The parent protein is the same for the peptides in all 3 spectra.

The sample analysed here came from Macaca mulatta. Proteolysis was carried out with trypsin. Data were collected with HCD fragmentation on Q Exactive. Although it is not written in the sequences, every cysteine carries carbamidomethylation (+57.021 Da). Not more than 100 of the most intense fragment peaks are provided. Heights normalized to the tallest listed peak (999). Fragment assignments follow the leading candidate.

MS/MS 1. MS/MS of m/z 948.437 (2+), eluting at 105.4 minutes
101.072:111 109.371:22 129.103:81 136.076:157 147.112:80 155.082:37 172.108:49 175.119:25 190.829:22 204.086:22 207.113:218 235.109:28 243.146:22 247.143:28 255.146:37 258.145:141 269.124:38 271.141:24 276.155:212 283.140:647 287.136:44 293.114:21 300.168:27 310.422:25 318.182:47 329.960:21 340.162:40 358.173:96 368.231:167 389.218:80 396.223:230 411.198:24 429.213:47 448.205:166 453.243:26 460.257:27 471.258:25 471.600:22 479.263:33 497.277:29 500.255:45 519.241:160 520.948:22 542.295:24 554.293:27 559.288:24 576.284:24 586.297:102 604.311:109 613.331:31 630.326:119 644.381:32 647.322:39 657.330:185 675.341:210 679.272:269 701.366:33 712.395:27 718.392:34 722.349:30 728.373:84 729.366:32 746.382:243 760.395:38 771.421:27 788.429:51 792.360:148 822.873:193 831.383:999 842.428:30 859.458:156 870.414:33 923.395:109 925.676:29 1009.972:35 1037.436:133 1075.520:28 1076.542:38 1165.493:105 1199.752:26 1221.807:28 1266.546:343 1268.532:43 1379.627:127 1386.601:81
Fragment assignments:
* 831.383 = y15(2+)
* 283.140 = PGQ internal
* 1266.546 = y11
* 679.272 = y6
* 396.223 = PGQI internal
* 207.113 = a2
* 276.155 = y2
* 822.873 = y15-17(2+)
* 448.205 = y4
* 519.241 = y5
* 136.076 = imm. Y
* 792.360 = y7
* 258.145 = y2-18
* 1037.436 = y9
* 1379.627 = y12
* 630.326 = b6
* 101.072 = imm. Q
* 923.395 = y8
* 1165.493 = y10
* 129.103 = y1-18
* 147.112 = y1
* 155.082 = PG internal
* 235.109 = b2
* 471.258 = QITQ internal
Proposed peptide: AYPGQITQNMLCAGDEK, 0.99

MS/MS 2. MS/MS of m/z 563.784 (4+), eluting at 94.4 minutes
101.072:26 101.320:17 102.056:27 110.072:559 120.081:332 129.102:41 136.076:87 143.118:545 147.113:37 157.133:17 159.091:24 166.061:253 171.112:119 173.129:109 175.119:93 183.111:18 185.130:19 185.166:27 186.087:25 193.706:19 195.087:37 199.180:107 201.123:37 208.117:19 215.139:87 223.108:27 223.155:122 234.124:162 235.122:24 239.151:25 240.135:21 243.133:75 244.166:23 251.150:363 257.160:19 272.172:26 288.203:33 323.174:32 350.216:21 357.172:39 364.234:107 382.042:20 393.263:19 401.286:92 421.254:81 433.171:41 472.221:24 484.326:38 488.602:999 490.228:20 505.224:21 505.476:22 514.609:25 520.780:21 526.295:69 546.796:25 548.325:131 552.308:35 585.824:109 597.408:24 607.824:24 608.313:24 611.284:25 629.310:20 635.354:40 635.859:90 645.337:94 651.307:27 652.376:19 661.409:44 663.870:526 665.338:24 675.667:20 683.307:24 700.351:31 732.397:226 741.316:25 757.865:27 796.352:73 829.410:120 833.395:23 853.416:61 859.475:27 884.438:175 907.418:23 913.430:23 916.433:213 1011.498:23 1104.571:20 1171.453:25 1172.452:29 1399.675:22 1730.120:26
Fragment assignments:
* 110.072 = imm. H
* 143.118 = a2
* 916.433 = y16(2+)
* 884.438 = y16-64(2+)
* 548.325 = y4
* 171.112 = b2
* 175.119 = y1
* 401.286 = y3
* 136.076 = imm. Y
* 421.254 = b4
* 796.352 = b15(2+)
* 853.416 = b8
* 661.409 = y5
* 433.171 = PGYD internal
* 484.326 = y4-64
* 288.203 = y2
* 700.351 = y12(2+)
* 757.865 = y13(2+)
* 101.072 = imm. Q
* 611.284 = y16(3+)
* 597.408 = y5-64
* 907.418 = y16-18(2+)
* 1399.675 = y12
* 350.216 = VIH internal
* 629.310 = y10(2+)
Proposed peptide: AVIHPGYDAATHDQDIM[Oxidation]LLR, 0.99

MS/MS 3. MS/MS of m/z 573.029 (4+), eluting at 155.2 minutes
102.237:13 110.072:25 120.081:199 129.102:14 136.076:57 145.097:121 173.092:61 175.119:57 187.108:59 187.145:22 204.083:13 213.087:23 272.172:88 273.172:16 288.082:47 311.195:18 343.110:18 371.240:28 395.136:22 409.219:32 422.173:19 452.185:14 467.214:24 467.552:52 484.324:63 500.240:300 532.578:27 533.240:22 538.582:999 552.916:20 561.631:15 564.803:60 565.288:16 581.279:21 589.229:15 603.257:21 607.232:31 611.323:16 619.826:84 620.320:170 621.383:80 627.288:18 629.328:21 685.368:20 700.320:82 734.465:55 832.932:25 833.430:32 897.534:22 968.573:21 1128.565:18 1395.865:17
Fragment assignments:
* 120.081 = imm. F
* 620.320 = y10-17(2+)
* 145.097 = a2
* 272.172 = y2
* 621.383 = y5
* 484.324 = y4
* 173.092 = b2
* 564.803 = y9(2+)
* 136.076 = imm. Y
* 175.119 = y1
* 734.465 = y6
* 288.082 = DGD internal
* 833.430 = y14-17(2+)
* 607.232 = b6
* 371.240 = y3
* 110.072 = imm. H
* 832.932 = y14-18(2+)
* 395.136 = CAY internal
* 897.534 = y7
* 968.573 = y8
* 685.368 = y11(2+)
* 311.195 = y5(2+)
* 589.229 = b6-18
* 561.631 = y14(3+)
Proposed peptide: TADGDFPDTIQCAYIHLVPR, 0.99

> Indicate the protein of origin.
Kallikrein-6 isoform A preproprotein (KLK6, F6XIP4).

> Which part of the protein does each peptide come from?
AVIHPGYDAATHDQDIMLLR (92-111), TADGDFPDTIQCAYIHLVPR (146-165), AYPGQITQNMLCAGDEK (171-187).

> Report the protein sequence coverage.
Residues covered: 57; residues in the protein: 244; coverage: 23%.